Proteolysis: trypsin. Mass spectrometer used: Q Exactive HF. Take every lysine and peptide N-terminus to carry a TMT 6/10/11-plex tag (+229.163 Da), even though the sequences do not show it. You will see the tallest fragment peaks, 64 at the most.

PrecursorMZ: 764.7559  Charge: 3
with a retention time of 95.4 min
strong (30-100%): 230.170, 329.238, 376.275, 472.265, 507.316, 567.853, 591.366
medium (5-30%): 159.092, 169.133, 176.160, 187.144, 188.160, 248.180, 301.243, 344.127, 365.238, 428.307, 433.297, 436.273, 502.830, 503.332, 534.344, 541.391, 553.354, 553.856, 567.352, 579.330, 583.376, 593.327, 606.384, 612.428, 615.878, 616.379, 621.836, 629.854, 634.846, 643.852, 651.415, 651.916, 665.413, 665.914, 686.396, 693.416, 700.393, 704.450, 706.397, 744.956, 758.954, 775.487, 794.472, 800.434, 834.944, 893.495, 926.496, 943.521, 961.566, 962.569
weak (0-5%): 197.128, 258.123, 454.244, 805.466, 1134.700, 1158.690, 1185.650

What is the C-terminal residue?
That is lysine (K).

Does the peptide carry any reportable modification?
None.

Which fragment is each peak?
376.275 (y1), 507.316 (y2), 606.384 (y3), 693.416 (y4), 893.495 (y6), 943.521 (b6), 472.265 (b6^2), 1185.650 (b8), 593.327 (b8^2), 643.852 (b9^2), 700.393 (b10^2), 800.434 (b12^2), 583.376 (b3-NH3), 926.496 (b6-NH3), 634.846 (b9-H2O^2), 834.944 (b13-H2O^2), 344.127 (internal PMD), 230.170 (cleaved tag)

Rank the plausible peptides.
TIRPMDIETIEASVMK (confidence 99%)